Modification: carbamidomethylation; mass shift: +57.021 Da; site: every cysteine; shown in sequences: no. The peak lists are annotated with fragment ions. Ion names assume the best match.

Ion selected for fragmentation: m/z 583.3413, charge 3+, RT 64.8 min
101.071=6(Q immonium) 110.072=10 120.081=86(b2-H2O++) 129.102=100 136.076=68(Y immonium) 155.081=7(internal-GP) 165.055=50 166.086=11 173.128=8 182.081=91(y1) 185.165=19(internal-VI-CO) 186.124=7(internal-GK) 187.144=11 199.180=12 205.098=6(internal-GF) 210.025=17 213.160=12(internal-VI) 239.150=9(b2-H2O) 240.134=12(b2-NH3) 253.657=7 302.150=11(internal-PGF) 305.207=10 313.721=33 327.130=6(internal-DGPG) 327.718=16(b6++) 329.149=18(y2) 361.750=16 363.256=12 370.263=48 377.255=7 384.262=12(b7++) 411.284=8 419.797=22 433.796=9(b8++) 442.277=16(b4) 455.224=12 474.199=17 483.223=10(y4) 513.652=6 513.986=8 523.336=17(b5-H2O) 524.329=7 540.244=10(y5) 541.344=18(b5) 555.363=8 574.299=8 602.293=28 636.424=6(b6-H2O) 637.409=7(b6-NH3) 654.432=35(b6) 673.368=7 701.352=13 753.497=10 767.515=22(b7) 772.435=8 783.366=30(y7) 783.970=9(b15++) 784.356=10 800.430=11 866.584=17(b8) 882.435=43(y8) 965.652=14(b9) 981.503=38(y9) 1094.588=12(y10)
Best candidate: KQGKVIIVVKDGPGFY
Estimated confidence: 99%
Formula: C83H134N20O21; Calculated mass: 1747.0032 Da; Precursor mass error: -0.7 ppm; Cleavages seen: 10 of 15; Source protein: Trifunctional enzyme subunit alpha, mitochondrial (HADHA, P40939); Position in protein: 531-546; Protein's organism: Homo sapiens; Neutral mass: 1747.002 Da; Order not shown by the fragments: K1-K4, K10-D11, P13-G14

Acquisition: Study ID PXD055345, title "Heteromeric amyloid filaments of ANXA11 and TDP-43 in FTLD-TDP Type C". The biological material was derived from Homo sapiens. The sample: material: prefrontal cortex, sarkosyl-insoluble filament extract; clinical group: FTLD-TDP type C; extract: sarkosyl-insoluble, chymotrypsin digest; fraction: 3. Proteolytic enzyme: chymotrypsin. Instrument: Q Exactive Plus, HCD.